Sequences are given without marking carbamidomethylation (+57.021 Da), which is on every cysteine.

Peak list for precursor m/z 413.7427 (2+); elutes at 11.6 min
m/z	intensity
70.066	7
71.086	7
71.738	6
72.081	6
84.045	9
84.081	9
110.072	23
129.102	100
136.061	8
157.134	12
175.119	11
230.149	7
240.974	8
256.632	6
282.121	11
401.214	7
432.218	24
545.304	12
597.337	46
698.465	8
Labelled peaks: 175.119 -> y1, 401.214 -> y3, 597.337 -> y5, 230.149 -> b2, 70.066 -> imm. P, 72.081 -> imm. V, 84.045 -> imm. E-18, 84.081 -> imm. K-17
Candidates:
* TKPVPER (moderate)

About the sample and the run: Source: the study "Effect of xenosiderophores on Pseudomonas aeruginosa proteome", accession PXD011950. The sample was sourced from Pseudomonas aeruginosa PAO1. Sample conditions: strain: PAO1; material: cell lysate; medium: iron-starvation medium. Proteins were digested with trypsin. MS instrument: Q Exactive.